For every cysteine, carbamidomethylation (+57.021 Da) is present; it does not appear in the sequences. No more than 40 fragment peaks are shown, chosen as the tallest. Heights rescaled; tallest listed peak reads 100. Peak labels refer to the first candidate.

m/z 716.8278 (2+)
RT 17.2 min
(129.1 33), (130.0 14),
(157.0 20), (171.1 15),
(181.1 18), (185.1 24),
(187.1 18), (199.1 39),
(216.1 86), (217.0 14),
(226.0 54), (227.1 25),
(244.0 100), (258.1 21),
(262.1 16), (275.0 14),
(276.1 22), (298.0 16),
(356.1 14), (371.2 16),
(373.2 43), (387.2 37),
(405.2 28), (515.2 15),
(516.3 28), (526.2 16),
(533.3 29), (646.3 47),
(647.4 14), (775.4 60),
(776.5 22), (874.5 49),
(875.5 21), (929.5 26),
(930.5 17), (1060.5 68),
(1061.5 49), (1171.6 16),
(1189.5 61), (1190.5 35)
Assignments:
276.1 → y2+
405.2 → y3+
533.3 → y4+
646.3 → y5+
775.4 → y6+
874.5 → y7+
1060.5 → y9+
1189.5 → y10+
244.0 → b2+
373.2 → b3+
129.1 → y1-H2O+
258.1 → y2-H2O+
387.2 → y3-H2O+
515.2 → y4-H2O+
516.3 → y4-NH3+
1171.6 → y10-H2O+
226.0 → b2-H2O+
356.1 → b3-NH3+
216.1 → a2+
647.4 → y5+ isotope
776.5 → y6+ isotope
875.5 → y7+ isotope
1061.5 → y9+ isotope
1190.5 → y10+ isotope
Ranking:
- NEEGEVELQEEK (confidence 0.99)
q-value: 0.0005 | Protein: Solute carrier family 7 member 3 (SLC7A3, A0A8D0LQ05) | Protein's organism: Sus scrofa | Residues whose order the peaks leave open: N1-E2, G4-E5, E11-K12

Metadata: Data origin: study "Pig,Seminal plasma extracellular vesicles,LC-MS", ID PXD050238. The sample was sourced from Sus scrofa domesticus. The sample: strain: Yorkshire; material: seminal plasma extracellular vesicles; extract: ultracentrifugation-isolated vesicles, urea lysis, FASP trypsin digest. Protein cleavage by trypsin. Fragment spectra were generated by HCD and measured on Orbitrap Fusion. Fragment masses are of low resolution, good to about 0.5 m/z.